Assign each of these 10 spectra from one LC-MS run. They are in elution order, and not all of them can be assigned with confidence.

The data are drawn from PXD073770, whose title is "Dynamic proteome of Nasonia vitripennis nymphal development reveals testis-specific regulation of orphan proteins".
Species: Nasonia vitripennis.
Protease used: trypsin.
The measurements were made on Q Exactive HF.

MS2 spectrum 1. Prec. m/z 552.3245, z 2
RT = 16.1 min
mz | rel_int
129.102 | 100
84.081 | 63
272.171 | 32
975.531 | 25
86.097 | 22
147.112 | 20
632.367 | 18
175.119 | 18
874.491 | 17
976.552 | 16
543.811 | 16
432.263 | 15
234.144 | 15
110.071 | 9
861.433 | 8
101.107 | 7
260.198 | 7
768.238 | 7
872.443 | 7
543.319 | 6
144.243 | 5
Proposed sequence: KTEITDKLR [good]
Mass error: -0.2 ppm | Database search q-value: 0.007 | Taxon: Nasonia vitripennis
Peak labels: imm. K-NH3 at 84.08, imm. L/I at 86.10, a1 at 101.11, y1 at 175.12, precursor-H2O^2 at 543.32, precursor-NH3^2 at 543.81, y5 at 632.37, y7 at 874.49, y8 at 975.53

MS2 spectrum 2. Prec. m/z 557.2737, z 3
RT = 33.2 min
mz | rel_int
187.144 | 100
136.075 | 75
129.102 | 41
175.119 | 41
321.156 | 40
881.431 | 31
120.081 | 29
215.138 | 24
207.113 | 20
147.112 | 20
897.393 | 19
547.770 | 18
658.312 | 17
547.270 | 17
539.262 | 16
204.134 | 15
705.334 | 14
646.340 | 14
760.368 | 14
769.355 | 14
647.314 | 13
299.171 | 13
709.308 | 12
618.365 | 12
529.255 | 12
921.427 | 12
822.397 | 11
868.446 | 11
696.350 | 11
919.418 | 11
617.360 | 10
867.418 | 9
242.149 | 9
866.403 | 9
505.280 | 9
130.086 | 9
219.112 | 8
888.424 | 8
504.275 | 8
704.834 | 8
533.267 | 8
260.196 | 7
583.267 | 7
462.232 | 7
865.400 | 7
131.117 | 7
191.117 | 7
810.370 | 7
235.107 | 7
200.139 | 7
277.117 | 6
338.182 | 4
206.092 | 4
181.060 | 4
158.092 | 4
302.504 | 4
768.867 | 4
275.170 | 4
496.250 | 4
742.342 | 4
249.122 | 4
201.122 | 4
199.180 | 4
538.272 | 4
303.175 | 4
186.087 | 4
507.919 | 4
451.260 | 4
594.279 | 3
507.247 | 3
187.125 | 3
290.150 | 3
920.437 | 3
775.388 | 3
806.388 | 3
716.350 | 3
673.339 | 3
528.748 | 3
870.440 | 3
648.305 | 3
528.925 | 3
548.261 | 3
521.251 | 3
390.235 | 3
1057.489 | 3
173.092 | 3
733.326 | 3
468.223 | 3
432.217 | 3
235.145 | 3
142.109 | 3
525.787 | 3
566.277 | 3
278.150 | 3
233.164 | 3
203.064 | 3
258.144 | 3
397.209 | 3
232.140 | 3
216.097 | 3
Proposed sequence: none found

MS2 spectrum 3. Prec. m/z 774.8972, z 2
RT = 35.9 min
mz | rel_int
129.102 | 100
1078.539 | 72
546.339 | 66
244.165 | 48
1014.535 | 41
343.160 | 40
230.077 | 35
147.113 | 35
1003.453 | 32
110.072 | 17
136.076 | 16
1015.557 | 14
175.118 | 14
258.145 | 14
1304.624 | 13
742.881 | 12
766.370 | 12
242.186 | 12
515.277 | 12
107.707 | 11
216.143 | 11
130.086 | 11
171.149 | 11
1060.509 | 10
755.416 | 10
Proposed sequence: not identified

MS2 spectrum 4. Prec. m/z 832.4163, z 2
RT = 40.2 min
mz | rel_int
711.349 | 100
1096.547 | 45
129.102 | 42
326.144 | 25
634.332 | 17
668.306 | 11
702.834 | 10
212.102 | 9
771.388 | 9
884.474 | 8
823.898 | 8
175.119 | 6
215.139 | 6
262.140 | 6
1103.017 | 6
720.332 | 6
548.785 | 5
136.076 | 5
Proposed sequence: LEPNNPDLHSC(cam)LVR [good]
Mass error: +2.0 ppm | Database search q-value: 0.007 | Taxon: Nasonia vitripennis
Peak labels: y1 at 175.12, internal PN at 212.10, a2 at 215.14, internal PNN at 326.14, y9^2 at 548.79, y5 at 634.33, y12-NH3^2 at 702.83, y12^2 at 711.35, y6 at 771.39, precursor-NH3^2 at 823.90, y7 at 884.47, y9 at 1096.55

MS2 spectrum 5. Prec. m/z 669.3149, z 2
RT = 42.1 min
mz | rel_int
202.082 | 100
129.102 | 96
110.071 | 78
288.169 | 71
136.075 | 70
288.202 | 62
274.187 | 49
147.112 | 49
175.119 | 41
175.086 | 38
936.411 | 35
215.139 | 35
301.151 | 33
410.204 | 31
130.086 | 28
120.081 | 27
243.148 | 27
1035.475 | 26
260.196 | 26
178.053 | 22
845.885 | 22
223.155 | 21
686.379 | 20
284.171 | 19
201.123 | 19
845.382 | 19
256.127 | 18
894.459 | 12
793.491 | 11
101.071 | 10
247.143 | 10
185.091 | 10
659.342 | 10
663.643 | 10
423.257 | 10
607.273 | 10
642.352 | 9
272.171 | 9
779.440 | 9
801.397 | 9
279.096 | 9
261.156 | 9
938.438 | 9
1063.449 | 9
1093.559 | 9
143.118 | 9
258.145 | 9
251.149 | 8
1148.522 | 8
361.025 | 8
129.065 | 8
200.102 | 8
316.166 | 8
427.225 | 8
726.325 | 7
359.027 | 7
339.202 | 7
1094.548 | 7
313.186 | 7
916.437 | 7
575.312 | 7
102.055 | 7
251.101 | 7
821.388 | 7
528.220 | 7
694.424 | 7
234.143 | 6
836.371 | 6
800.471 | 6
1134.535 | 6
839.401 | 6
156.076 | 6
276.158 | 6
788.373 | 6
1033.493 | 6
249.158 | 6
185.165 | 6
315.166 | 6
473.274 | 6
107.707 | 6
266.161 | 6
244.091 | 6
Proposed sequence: not identified
Several fragments fit a peptide of similar m/z: SNVVDDMVQSNK/2 at m/z 668.31, with y1 at 147.11, b2 at 202.08, y2 at 261.16, b3 at 301.15, y5 at 575.31, y7 at 821.39, y8 at 936.41, y9 at 1035.48

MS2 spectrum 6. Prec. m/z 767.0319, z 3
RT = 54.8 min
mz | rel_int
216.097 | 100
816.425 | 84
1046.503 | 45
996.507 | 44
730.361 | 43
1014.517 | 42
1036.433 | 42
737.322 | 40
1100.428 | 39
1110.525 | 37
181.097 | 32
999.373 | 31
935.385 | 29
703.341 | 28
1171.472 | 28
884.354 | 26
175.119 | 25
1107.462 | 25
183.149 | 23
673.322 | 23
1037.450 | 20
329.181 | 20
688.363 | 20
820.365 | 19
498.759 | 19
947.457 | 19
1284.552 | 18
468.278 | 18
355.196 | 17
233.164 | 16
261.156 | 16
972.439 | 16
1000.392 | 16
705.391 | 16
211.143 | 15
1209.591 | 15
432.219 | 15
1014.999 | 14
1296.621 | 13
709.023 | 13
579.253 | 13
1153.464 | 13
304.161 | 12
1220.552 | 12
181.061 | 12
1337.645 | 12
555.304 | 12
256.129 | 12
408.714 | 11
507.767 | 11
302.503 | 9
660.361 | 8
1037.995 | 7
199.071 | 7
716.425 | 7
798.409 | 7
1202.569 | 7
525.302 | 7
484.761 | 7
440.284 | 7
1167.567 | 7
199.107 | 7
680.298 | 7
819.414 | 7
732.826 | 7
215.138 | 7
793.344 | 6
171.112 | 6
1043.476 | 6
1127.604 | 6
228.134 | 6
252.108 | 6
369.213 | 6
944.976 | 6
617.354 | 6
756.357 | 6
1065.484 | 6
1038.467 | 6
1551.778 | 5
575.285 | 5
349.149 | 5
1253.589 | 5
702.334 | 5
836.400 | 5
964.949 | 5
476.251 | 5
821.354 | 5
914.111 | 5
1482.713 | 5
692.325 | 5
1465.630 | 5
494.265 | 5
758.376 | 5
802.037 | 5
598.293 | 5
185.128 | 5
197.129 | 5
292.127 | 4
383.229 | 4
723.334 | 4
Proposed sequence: no peptide assigned
Several fragments fit a peptide of similar m/z: IPSAVGYQPTLATDM(ox)GTM(ox)QER/3 at m/z 766.70, with y1 at 175.12, b2 at 211.14, y2 at 304.16, b4 at 369.21, y3 at 432.22, b5 at 468.28, b6 at 525.30, y4 at 579.25, b7 at 688.36, y6 at 737.32, b8 at 816.43, y9 at 1100.43, b11 at 1127.60, y10 at 1171.47, y11 at 1284.55

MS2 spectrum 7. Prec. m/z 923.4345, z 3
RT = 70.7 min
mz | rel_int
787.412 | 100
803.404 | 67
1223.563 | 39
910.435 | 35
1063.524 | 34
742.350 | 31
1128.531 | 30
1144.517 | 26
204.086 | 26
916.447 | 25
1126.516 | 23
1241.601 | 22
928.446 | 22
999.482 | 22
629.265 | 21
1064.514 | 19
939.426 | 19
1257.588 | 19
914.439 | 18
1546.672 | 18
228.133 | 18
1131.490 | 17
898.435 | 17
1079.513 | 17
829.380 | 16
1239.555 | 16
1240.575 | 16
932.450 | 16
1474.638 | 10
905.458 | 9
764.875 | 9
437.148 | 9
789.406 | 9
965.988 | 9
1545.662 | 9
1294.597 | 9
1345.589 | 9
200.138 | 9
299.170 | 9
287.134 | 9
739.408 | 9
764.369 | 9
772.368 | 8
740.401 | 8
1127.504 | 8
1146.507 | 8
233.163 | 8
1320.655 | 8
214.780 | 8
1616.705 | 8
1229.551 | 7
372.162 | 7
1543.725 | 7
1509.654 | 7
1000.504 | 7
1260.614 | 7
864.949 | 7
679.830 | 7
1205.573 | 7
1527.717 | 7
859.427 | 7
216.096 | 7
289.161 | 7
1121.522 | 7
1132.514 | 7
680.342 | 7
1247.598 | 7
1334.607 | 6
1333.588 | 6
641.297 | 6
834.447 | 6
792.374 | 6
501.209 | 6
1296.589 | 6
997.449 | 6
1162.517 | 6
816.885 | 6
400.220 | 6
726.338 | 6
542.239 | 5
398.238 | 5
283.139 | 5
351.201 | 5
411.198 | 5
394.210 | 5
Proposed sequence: no reliable match
Several fragments fit a peptide of similar m/z: AYHEQLSVSEITNAC(cam)FEPANQMVK/3 at m/z 922.77, with b4 at 501.21, b5 at 629.27, b6 at 742.35, y7 at 787.41, b7 at 829.38, b8 at 928.45, y9 at 1063.52, y10 at 1223.56, y11 at 1294.60

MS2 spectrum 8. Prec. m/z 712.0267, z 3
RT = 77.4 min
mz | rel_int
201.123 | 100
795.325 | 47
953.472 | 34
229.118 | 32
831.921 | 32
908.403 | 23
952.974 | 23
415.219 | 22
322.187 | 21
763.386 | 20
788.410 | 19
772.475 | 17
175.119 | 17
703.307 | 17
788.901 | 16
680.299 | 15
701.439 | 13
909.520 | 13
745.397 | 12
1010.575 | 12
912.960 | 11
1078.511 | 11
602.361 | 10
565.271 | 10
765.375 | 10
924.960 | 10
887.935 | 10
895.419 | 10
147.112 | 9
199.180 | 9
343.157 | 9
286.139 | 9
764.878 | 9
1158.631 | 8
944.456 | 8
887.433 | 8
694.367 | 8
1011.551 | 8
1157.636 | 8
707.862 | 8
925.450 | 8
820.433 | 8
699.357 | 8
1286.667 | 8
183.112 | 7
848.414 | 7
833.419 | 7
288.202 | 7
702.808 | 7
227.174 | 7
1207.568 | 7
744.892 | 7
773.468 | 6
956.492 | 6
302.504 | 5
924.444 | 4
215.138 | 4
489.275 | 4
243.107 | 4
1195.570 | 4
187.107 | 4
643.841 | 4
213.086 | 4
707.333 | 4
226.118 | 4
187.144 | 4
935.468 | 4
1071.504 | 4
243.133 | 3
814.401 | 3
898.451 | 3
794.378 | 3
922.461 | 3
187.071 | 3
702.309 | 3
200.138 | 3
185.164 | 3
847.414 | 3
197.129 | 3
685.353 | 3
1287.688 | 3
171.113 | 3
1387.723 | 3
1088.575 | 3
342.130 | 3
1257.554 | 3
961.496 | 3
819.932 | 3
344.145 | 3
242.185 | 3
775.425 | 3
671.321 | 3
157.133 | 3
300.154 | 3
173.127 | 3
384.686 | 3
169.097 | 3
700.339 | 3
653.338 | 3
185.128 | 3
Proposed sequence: unassigned
Several fragments fit a peptide of similar m/z: DLGGQSSTTEFTHAVINSLR/3 at m/z 711.69, with y1 at 175.12, b2 at 229.12, b3 at 286.14, y2 at 288.20, y4 at 489.28, y5 at 602.36, y9 at 1010.58, y10 at 1157.64

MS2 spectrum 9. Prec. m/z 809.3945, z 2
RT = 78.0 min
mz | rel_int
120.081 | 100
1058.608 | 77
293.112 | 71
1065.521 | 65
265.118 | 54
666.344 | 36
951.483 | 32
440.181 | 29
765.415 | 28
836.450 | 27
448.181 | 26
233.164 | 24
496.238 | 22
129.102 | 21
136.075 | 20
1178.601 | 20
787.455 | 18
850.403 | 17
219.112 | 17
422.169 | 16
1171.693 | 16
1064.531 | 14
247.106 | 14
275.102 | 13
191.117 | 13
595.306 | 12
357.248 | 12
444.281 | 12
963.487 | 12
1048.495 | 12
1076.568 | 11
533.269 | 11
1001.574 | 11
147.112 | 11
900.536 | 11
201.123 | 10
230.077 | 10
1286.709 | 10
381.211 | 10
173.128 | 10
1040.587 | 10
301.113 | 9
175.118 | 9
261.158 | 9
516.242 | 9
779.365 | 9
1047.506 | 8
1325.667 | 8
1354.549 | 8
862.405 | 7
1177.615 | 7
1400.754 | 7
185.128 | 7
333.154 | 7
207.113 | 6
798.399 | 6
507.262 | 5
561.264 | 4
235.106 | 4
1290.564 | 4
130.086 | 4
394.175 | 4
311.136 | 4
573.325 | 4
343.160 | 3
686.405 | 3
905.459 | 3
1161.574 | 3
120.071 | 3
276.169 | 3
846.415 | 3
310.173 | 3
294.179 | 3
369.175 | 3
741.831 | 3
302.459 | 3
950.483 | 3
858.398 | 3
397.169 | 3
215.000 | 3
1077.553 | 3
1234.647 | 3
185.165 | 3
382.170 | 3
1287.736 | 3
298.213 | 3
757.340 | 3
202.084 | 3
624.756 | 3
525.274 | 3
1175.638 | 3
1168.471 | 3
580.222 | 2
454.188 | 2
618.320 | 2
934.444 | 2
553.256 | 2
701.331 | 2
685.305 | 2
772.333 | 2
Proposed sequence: no reliable match
Several fragments fit a peptide of similar m/z: FANDIGTITLESPIK/2 at m/z 809.94, with y1 at 147.11, b2 at 219.11, b3 at 333.15, y3 at 357.25, y4 at 444.28, b4 at 448.18, b5 at 561.26, y5 at 573.33, y6 at 686.41, y7 at 787.46, y8 at 900.54, y10 at 1058.61, y11 at 1171.69

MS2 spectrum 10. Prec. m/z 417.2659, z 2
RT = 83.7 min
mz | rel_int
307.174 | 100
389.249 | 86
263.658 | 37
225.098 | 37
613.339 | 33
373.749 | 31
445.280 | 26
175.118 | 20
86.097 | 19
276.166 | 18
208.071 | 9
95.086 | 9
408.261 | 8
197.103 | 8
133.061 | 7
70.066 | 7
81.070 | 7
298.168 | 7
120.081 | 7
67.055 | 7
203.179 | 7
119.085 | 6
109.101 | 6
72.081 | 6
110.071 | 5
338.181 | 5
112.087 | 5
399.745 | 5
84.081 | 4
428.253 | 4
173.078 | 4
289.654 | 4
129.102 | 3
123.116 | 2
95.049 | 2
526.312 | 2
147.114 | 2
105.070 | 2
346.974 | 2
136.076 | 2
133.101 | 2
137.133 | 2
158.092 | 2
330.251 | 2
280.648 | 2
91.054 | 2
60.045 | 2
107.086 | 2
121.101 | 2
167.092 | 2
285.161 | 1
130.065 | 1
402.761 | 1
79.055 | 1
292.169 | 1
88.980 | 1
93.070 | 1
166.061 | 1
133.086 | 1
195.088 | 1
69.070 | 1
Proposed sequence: unassigned